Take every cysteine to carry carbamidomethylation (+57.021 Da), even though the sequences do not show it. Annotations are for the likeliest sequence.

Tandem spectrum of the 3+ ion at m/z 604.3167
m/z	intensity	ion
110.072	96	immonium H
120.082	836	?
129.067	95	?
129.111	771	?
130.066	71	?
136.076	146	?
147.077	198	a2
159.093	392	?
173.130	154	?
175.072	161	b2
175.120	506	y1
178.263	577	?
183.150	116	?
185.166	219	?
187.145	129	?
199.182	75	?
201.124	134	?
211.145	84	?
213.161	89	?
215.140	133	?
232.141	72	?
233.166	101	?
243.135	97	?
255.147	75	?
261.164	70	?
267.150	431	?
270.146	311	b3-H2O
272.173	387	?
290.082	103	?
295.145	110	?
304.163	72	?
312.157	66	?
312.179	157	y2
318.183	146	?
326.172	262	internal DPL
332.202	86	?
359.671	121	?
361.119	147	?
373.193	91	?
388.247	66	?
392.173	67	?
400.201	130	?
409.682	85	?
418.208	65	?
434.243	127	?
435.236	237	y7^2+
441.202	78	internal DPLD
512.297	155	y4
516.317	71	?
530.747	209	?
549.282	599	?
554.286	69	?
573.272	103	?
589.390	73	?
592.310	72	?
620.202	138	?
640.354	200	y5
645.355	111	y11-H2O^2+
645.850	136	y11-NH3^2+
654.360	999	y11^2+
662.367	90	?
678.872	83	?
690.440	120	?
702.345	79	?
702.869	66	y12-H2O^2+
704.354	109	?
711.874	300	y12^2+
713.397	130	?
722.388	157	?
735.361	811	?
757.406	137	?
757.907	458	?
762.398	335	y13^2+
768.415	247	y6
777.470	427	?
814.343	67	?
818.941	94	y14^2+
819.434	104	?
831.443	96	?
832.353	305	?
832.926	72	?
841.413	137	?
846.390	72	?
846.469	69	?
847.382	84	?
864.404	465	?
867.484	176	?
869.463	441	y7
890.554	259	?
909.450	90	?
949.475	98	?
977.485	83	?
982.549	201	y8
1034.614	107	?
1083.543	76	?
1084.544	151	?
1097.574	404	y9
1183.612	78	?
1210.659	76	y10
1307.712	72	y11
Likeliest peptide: SSLTDPLDLTQQSLHR
Estimated probability: 0.99
Modifications: none | Precursor mass error: +3.4 ppm | Bond coverage: 13 of 15 | From protein: Probable transcriptional regulator protein, ROK family (RHE_PF00290, Q2JZ06) | Organism: Rhizobium etli | Neutral mass: 1809.928 Da | Residues the ladder does not order: S13-L14

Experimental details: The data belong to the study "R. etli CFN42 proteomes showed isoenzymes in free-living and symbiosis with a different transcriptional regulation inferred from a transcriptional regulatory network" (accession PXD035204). The sample was obtained from Rhizobium etli CFN 42. Proteins were digested with trypsin. Fragmentation: HCD; instrument: LTQ.